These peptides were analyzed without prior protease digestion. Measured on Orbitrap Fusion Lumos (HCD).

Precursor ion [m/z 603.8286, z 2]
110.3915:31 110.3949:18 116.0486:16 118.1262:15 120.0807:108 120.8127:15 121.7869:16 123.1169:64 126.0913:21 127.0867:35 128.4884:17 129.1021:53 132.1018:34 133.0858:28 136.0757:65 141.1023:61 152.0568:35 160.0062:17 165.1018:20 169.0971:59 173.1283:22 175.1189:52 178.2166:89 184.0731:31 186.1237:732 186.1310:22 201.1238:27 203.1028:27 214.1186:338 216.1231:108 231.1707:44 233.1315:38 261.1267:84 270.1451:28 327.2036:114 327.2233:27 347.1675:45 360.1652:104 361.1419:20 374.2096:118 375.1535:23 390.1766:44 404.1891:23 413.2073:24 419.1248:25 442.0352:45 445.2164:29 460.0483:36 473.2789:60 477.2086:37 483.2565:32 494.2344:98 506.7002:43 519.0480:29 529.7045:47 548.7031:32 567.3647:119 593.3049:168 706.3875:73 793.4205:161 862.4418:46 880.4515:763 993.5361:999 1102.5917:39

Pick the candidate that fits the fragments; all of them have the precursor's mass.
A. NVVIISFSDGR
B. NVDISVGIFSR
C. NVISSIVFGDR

C - NVISSIVFGDR. The b and y ion matches total 4 for A, 3 for B and 10 for C.

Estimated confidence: 99%
Matched peaks: y9 = 993.54, y8 = 880.45, a2 = 186.12, b2 = 214.12, y5 = 593.30, y7 = 793.42, b3 = 327.20, imm(F) = 120.08, y4 = 494.23, y6 = 706.39, y1 = 175.12, y8-H2O = 862.44, y3 = 347.17, y4-NH3 = 477.21, b5-H2O = 483.26, internal IS = 201.12, internal IS-CO = 173.13